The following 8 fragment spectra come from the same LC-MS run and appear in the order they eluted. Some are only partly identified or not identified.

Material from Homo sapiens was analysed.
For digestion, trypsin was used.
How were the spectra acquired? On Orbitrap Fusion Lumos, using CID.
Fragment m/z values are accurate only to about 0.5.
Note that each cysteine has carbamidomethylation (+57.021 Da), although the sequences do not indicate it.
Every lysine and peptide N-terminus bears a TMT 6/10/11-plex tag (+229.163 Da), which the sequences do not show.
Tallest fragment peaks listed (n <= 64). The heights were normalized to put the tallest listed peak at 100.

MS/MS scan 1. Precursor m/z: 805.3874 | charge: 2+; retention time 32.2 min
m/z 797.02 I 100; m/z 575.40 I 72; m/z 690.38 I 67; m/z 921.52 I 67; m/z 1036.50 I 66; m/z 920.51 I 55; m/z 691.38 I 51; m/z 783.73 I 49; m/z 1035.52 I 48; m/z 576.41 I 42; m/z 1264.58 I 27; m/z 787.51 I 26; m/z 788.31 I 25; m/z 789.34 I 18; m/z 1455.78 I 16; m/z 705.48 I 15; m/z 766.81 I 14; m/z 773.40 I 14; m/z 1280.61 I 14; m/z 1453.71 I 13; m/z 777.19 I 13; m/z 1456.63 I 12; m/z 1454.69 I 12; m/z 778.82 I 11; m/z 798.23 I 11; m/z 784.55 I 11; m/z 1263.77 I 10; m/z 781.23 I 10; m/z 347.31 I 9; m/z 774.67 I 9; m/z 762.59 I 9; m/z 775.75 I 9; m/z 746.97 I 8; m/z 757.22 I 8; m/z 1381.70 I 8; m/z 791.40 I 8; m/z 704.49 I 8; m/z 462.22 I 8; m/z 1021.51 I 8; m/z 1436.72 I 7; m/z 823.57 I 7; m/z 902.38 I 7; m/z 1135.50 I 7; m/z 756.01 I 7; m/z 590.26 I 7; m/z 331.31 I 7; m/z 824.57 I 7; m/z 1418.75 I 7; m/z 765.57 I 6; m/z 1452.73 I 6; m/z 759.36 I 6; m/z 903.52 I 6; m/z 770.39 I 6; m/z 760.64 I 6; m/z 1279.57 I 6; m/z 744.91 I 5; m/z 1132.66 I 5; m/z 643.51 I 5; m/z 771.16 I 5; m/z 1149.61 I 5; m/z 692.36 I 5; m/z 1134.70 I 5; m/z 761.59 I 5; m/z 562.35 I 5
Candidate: TMQNTN[+0.9840]DVETAR, probability 75%; else TMQN[+0.9840]TNDVETAR, probability 20%
Too few site-determining ions to place the modification firmly.
What each peak is (first sequence): 331.31 b(1), 347.31 y(3), 462.22 b(2), 562.35 a(3), 575.40 y(5), 590.26 b(3), 690.38 y(6), 704.49 b(4), 787.51 b(5)-H2O or y(7)-H2O, 902.38 b(6)-H2O, 920.51 b(6), 1035.52 b(7), 1134.70 b(8), 1263.77 b(9), 1279.57 y(11), 1418.75 b(11)-NH3

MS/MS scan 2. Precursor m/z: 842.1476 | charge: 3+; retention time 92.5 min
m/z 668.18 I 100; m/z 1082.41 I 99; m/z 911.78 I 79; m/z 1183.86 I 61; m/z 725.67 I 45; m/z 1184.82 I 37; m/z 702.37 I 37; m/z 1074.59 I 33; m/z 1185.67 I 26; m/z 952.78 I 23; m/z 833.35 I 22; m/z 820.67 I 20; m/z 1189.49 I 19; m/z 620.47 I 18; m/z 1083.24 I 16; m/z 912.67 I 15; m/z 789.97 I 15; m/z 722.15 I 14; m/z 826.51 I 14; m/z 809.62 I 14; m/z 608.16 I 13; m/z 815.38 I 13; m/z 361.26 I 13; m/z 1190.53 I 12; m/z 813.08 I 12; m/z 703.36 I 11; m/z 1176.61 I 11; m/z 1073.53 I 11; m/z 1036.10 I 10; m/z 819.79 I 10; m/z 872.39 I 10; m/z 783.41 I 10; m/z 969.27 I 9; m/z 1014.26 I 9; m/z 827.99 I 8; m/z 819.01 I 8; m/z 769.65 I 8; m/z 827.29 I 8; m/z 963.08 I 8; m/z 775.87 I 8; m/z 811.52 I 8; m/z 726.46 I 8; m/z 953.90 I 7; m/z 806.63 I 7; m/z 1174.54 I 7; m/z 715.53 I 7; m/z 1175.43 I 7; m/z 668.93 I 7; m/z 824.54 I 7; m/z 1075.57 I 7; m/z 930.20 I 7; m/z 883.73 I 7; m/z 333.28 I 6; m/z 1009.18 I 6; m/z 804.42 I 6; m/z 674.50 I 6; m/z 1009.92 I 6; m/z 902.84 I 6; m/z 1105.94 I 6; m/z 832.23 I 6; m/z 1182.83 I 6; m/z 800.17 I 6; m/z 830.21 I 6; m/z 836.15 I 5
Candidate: MPEDGLSDDKKPFK at M+1, probability 99%
Modifications: only the fixed ones
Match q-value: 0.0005
Order taken from the database: P2-E3, G5-L6, P12-K14
What each peak is: 333.28 a(1), 361.26 b(1), 608.16 y(10)^3, 620.47 y(3), 668.18 y(5)^2 or b(12)^3, 702.37 b(4), 703.36 b(4) M+1, 725.67 y(6)^2, 783.41 y(7)^2, 826.51 y(8)^2, 872.39 b(6), 911.78 y(10)^2, 952.78 b(11)^2, 969.27 y(11)^2, 1074.59 b(13)^2 or b(8), 1082.41 y(13)^2, 1189.49 b(9), 1190.53 b(9) M+1

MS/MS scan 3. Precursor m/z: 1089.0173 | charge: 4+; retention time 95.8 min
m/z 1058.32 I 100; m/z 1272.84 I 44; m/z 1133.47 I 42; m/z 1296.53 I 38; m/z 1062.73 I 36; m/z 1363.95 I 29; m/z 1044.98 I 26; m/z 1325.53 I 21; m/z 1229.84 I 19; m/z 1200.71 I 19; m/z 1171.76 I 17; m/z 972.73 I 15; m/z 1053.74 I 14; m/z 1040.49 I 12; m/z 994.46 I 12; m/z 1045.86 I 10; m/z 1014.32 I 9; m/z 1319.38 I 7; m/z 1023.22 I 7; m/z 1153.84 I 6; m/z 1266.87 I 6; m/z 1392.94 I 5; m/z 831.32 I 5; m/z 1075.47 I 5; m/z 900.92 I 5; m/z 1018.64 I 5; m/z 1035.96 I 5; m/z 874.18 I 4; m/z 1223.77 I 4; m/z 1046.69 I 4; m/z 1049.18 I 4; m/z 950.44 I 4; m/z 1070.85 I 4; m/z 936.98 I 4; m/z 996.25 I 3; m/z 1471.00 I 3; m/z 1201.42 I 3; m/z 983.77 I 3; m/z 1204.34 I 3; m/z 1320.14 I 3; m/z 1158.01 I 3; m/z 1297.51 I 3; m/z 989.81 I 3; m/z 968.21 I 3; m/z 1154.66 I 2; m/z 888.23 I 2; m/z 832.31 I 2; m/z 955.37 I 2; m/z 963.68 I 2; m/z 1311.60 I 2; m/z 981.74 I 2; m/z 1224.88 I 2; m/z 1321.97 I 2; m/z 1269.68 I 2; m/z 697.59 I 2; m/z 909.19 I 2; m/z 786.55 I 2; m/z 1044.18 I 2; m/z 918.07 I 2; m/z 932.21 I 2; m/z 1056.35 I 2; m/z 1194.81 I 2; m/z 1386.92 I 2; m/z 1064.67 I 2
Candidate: GLAAEDSGGDSKDLSEVSETTESTDVKDSSEASDSAS at M+2, probability 85%
Modifications: only the fixed ones
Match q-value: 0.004
Order taken from the database: G1-T20, T21-K27, D28-S29, S30-S37
What each peak is: 955.37 y(10), 1200.71 b(29)^3, 1204.34 b(20)^2

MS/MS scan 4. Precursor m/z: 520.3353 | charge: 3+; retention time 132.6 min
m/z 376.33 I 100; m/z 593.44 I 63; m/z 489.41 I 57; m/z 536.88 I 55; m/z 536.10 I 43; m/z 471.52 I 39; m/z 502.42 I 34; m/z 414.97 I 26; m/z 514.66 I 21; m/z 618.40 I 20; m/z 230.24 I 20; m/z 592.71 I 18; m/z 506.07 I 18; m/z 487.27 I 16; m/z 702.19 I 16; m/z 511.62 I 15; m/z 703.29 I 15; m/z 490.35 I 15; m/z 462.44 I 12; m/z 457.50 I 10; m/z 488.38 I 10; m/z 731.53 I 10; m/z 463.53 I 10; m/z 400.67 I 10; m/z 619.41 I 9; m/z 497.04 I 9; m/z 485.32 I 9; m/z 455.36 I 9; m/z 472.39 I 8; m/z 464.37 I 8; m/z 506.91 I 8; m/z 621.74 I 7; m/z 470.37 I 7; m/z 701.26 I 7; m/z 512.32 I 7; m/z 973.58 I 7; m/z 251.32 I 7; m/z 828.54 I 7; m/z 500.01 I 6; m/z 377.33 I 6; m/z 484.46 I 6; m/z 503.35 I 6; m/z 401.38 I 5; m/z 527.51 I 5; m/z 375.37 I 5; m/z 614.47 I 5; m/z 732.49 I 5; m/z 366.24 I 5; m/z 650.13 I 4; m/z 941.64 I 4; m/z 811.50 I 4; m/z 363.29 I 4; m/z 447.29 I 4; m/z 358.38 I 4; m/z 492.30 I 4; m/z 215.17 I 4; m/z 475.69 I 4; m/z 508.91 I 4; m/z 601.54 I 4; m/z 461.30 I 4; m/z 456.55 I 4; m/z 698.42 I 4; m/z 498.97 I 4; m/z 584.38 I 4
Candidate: unknown

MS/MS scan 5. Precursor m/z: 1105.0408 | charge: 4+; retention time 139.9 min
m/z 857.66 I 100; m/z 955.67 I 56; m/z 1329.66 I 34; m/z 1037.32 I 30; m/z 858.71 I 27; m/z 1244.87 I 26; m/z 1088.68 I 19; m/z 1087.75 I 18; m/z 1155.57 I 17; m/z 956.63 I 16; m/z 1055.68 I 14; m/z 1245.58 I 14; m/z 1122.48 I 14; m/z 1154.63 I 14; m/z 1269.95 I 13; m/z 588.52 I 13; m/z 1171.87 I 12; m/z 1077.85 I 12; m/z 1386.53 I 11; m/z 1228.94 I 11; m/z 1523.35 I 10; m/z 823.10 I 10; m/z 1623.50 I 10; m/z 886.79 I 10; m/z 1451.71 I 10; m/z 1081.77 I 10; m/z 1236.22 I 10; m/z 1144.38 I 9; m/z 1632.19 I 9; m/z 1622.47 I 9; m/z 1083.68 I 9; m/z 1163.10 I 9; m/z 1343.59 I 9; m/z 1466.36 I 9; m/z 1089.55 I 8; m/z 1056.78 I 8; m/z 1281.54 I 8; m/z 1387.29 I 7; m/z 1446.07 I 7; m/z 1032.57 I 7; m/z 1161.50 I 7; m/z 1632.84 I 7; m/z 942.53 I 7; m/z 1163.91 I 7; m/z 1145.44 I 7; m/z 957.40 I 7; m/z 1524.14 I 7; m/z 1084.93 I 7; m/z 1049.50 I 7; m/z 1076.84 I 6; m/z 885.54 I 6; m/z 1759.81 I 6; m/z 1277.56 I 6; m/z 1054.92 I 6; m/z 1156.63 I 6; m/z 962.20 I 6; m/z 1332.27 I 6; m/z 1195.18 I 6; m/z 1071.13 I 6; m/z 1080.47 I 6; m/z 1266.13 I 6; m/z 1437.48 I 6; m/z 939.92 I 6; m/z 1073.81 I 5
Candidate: MNIPTVGIVDTNCNPCLITYPVPGN[+0.9840]DDSPLAVHLYCR at M+1, probability 50%; else MNIPTVGIVDTNCNPCLITYPVPGNDDSPLAVHLYCR at M+2, probability 30%; else MNIPTVGIVDTNCN[+0.9840]PCLITYPVPGNDDSPLAVHLYCR at M+1, probability 5%
The 1 Da shift has two readings: isotope or deamidation.
What each peak is (first sequence): 588.52 b(3), 823.10 b(13)^2, 857.66 a(6) or y(15)^2, 885.54 b(6), 942.53 b(7), 1055.68 b(8), 1056.78 b(8) M+1, 1154.63 b(9), 1163.10 b(19)-H2O^2, 1244.87 b(20)-H2O^2 or y(33)^3, 1269.95 b(10), 1281.54 y(22)^2, 1329.66 y(23)^2, 1632.19 y(28)^2

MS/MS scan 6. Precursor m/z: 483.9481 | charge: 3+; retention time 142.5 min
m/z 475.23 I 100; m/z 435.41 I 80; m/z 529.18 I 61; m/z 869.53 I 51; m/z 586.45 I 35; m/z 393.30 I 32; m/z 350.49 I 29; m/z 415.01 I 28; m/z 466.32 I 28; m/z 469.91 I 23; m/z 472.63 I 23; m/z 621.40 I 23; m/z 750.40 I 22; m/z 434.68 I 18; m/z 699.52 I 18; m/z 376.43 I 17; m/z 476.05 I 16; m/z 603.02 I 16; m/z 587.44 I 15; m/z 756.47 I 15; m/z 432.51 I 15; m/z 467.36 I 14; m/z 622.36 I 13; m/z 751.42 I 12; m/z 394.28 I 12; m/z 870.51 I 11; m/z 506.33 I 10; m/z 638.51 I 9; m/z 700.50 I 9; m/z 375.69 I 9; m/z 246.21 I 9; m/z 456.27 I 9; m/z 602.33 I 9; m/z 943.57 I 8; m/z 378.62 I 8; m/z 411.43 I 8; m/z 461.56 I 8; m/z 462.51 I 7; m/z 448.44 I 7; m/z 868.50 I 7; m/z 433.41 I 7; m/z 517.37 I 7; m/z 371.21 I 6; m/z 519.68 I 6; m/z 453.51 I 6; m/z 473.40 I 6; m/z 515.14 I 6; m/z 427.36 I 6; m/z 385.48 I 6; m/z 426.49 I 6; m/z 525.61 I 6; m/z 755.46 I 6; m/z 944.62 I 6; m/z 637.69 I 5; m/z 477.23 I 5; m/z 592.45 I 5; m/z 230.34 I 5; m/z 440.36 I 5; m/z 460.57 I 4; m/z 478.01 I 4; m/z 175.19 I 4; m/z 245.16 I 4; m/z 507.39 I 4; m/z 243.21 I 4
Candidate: ATALIEDIFAR at M+1, probability 99%
Modifications: only the fixed ones
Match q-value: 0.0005
Order taken from the database: A1-L4
What each peak is: 175.19 y(1), 246.21 y(2), 350.49 b(5)^2, 375.69 y(6)^2, 393.30 y(3), 394.28 y(3) M+1, 415.01 b(6)^2, 432.51 y(7)^2, 472.63 b(7)^2, 506.33 y(4), 507.39 y(4) M+1, 529.18 b(8)^2, 586.45 b(4), 587.44 b(4) M+1, 602.33 b(9)^2, 621.40 y(5), 699.52 b(5), 700.50 b(5) M+1, 750.40 y(6), 751.42 y(6) M+1, 943.57 b(7), 944.62 b(7) M+1

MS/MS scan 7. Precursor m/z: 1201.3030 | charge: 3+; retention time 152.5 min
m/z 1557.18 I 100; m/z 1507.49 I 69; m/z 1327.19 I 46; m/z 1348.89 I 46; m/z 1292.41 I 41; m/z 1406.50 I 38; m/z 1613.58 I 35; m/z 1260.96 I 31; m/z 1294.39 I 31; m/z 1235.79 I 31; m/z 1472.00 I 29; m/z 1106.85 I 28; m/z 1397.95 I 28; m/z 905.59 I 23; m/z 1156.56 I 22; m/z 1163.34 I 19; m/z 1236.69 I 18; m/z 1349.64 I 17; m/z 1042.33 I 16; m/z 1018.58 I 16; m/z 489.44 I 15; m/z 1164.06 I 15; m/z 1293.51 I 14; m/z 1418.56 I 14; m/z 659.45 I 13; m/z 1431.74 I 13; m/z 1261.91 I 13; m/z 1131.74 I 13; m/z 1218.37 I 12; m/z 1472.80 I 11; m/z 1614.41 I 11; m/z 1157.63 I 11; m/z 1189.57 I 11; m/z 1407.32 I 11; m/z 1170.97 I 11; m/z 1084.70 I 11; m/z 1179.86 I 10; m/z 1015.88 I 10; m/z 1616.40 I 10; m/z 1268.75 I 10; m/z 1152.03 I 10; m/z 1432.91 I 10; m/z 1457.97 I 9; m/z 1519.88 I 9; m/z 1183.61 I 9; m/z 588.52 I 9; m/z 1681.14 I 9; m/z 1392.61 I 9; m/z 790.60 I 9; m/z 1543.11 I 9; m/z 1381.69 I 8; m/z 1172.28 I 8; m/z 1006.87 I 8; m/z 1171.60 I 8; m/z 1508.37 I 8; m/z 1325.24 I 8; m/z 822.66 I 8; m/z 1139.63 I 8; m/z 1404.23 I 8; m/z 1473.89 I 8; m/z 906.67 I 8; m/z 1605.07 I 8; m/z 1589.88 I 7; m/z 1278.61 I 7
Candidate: LAHHLVALYYQSEEQAEEELLDMAVLK at M+1, probability 80%; else LAHHLVALYYQ[+0.9840]SEEQAEEELLDMAVLK, probability 10%; else LAHHLVALYYQSEEQ[+0.9840]AEEELLDMAVLK, probability 10%
The 1 Da shift has two readings: isotope or deamidation.
What each peak is (first sequence): 489.44 y(2), 588.52 y(3), 659.45 y(4), 790.60 y(5), 905.59 y(6), 906.67 y(6) M+1, 1006.87 b(15)^2, 1018.58 y(7), 1042.33 b(16)^2, 1084.70 b(8), 1106.85 b(17)^2, 1131.74 y(8), 1170.97 b(18)^2, 1235.79 b(19)^2, 1260.96 y(9), 1261.91 y(9) M+1, 1292.41 b(20)^2, 1348.89 b(21)^2, 1406.50 b(22)^2, 1472.00 b(23)^2, 1507.49 b(24)^2, 1557.18 b(25)^2, 1589.88 y(12), 1613.58 b(26)^2

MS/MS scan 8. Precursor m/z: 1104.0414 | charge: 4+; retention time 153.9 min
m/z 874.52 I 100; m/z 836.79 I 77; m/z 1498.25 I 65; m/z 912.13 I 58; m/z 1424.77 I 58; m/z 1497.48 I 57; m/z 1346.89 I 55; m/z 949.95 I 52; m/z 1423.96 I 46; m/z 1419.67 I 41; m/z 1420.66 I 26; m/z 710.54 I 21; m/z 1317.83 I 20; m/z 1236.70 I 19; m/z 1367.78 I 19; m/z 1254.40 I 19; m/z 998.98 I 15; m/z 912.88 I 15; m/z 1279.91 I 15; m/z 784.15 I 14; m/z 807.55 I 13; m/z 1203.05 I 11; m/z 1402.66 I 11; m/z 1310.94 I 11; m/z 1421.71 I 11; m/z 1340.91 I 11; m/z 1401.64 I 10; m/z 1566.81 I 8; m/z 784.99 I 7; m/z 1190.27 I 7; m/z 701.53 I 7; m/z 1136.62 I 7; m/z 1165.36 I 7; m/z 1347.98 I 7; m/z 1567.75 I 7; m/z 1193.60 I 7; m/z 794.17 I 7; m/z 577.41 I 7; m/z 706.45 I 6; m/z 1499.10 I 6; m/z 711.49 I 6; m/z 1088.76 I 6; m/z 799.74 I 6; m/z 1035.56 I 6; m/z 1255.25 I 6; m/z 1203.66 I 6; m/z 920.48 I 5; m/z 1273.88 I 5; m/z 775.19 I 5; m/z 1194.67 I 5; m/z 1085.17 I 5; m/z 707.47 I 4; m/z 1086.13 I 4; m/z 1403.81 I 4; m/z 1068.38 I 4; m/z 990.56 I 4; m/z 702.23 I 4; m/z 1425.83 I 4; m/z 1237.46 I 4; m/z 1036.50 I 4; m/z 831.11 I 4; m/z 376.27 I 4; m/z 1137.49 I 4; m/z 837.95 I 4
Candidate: SHFEDMIDYFCDIHEPLQLLIFPEGTDLTENSK at M+1, probability 95%
Modifications: only the fixed ones
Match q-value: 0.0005
Order taken from the database: S1-Y9, F10-E15, P16-Q18, P23-E24, N31-S32
What each peak is: 376.27 y(1), 577.41 y(3), 706.45 y(4), 710.54 y(11)^2, 784.15 y(12)^2, 807.55 y(5), 836.79 b(18)^3, 874.52 b(19)^3, 912.13 b(20)^3, 920.48 y(6), 949.95 b(21)^3, 998.98 b(22)^3, 1035.56 y(7), 1036.50 y(7) M+1, 1085.17 b(15)^2, 1136.62 y(8), 1137.49 y(8) M+1, 1193.60 y(9), 1194.67 y(9) M+1, 1203.05 b(28)^3, 1236.70 b(29)^3, 1254.40 b(18)^2, 1310.94 b(19)^2, 1367.78 b(9), 1401.64 y(11)-H2O, 1402.66 y(11)-NH3, 1403.81 y(11)-NH3 M+1, 1419.67 y(11), 1420.66 y(11) M+1, 1423.96 b(21)^2, 1497.48 b(22)^2, 1566.81 y(12), 1567.75 y(12) M+1